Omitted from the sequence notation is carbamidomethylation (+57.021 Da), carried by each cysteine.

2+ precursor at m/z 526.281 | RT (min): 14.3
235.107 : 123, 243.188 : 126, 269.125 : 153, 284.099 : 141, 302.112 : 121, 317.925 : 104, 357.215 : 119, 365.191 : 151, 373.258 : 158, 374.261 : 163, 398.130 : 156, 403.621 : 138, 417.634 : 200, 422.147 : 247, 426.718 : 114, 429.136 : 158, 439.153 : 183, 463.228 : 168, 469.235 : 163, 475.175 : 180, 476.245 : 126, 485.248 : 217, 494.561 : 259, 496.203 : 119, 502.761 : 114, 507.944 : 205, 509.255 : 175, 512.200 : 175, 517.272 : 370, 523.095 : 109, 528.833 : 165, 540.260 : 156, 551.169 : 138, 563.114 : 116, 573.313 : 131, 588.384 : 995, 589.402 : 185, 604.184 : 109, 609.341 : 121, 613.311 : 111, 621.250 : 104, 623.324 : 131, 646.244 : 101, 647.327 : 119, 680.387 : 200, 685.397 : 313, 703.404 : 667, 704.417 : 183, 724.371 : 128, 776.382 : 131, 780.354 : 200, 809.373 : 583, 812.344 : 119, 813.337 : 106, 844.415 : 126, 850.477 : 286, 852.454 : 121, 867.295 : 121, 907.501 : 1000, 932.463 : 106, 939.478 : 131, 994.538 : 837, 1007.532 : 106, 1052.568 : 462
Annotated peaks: 373.258 is y3, 517.272 is precursor-H2O^2+, 588.384 is y5, 685.397 is y6-H2O, 703.404 is y6, 850.477 is y7, 907.501 is y8, 994.538 is y9
Sequences that fit:
1) GSGFDSKVVR (99%)
Modifications: none
Elemental formula: C45H74N14O15
Backbone bonds with an ion: 6 of 9
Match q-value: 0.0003
Organism: Brucella abortus

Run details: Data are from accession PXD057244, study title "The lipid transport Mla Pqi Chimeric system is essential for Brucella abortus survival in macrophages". Organism(s): Brucella abortus. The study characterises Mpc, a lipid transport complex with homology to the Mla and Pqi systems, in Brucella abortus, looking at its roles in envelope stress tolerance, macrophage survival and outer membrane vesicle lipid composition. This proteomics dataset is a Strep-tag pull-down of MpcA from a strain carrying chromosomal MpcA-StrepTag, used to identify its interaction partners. Conditions of this sample: material: cell lysate; extract: Strep-tag affinity pull-down of MpcA (MagStrep XT beads). Protein digestion was performed with trypsin. The peptides were measured on timsTOF Pro.